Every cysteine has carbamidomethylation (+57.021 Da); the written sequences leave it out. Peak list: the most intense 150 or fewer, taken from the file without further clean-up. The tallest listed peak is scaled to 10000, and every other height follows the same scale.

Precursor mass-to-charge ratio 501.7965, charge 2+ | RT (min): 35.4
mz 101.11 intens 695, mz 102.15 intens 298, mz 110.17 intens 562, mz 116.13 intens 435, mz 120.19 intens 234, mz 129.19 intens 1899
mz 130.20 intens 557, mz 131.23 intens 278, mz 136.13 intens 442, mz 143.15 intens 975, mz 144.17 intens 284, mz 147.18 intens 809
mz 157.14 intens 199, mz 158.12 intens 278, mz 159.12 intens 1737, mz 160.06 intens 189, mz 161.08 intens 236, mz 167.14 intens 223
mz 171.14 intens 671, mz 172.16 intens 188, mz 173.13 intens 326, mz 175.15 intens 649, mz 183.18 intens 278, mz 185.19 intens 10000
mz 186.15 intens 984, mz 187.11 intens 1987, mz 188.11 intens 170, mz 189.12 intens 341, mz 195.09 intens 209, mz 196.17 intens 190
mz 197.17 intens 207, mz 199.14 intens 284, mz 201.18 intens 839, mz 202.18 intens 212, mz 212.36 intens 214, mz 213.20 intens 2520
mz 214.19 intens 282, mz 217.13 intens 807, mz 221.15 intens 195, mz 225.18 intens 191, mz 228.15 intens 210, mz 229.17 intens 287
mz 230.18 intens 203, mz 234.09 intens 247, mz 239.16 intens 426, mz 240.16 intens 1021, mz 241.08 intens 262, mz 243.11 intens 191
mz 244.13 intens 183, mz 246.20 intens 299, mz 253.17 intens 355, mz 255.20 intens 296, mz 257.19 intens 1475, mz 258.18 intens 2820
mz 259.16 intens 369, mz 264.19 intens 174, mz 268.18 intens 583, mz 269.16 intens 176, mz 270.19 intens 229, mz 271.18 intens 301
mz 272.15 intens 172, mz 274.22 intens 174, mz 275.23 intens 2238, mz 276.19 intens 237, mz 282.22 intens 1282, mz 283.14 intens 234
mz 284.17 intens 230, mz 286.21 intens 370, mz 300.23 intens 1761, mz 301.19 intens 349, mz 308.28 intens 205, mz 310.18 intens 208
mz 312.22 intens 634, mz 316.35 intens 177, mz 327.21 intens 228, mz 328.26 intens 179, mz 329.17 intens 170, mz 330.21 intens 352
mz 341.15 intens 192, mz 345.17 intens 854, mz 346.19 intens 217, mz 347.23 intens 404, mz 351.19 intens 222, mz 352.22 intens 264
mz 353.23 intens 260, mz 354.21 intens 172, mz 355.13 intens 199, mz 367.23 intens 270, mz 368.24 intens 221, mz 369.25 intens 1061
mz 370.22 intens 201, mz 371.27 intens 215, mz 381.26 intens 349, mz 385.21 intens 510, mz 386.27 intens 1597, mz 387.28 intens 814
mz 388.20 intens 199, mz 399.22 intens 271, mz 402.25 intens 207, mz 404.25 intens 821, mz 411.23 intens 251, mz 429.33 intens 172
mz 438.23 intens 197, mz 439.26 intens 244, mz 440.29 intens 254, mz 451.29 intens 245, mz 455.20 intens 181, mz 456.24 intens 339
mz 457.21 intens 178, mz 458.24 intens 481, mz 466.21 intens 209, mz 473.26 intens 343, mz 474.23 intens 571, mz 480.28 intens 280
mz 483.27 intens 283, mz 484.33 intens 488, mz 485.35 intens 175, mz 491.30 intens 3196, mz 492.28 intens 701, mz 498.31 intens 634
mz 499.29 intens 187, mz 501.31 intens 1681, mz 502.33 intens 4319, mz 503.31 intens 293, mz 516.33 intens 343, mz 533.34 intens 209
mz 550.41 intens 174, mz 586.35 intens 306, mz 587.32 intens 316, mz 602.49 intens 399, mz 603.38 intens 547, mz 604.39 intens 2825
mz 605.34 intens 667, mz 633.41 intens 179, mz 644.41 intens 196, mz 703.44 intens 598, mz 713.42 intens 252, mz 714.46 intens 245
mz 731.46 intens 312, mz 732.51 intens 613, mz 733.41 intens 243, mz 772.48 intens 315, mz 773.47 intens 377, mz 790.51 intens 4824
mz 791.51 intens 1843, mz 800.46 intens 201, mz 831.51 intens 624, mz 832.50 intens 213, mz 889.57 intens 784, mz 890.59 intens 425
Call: IVSVLSEQK
Est. probability: 0.99
Precursor mass error: +2.7 ppm
Bonds covered: 8 of 8
From protein: G domain-containing protein (Tb11.03.0660, Q387K3)
Protein's organism: Trypanosoma brucei
Neutral mass: 1001.578 Da
Residues whose order the peaks leave open: none
Fragment matches:
y1-H2O	129.19
y1	147.18
a2	185.19
b2	213.20
y2-H2O	257.19
y2-NH3	258.18
y2	275.23
b3-H2O	282.22
b3	300.23
b4-H2O	381.26
y3-H2O	386.27
b4	399.22
y3	404.25
y4-H2O	473.26
y4-NH3	474.23
y4	491.30
y4 M+1	492.28
y5-H2O	586.35
y5-NH3	587.32
y5	604.39
y5 M+1	605.34
y6	703.44
y7-H2O	772.48
y7-NH3	773.47
y7	790.51
y7 M+1	791.51
y8	889.57
y8 M+1	890.59

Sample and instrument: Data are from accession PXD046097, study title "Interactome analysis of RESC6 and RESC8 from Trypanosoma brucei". Origin (species): Trypanosoma brucei. Recorded for this sample: strain: procyclic form 29-13; material: mitochondrial extract; extract: streptavidin pulldown of biotinylated proteins; genotype: RESC6-TurboID, RESC14 RNAi. Proteolytic enzyme: trypsin. Spectra were recorded on Orbitrap Fusion Lumos using HCD fragmentation. Fragments were measured at unit resolution, so match them within 0.5 m/z.